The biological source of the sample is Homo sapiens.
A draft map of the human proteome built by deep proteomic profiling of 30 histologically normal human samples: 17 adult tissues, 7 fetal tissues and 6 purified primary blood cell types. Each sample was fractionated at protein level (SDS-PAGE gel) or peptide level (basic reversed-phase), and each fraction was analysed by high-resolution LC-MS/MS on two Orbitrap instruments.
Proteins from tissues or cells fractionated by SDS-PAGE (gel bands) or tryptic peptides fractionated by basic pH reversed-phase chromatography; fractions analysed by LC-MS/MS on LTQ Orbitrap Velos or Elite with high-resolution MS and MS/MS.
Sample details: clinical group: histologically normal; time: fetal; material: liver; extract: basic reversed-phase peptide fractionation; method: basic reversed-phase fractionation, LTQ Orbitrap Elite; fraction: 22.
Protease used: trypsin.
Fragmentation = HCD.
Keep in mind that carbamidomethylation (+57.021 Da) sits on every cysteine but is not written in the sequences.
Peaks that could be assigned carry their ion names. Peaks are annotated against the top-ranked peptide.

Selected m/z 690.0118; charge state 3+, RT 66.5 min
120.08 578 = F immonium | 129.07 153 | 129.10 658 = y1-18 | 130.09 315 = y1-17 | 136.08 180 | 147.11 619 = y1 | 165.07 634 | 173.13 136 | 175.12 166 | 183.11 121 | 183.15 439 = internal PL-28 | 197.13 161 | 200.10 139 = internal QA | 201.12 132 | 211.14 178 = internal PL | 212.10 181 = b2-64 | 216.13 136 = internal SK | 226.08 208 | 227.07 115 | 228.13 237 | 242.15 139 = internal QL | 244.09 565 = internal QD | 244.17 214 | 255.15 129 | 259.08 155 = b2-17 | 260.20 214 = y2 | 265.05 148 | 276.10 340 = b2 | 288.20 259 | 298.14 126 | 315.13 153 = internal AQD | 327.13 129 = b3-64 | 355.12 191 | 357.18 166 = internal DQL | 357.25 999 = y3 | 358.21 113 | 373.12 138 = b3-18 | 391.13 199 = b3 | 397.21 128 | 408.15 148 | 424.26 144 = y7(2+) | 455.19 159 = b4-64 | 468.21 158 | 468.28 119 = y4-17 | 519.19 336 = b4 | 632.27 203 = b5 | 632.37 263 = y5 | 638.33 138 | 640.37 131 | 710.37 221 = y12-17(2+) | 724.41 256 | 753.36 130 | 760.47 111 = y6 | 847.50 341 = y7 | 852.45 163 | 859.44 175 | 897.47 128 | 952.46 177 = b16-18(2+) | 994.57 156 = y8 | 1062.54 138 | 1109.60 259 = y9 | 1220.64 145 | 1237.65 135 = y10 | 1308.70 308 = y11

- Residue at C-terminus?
  Lysine, i.e. K.

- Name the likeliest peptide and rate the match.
  1. M[Oxidation]QDQLQAQDFSKFQPLK	high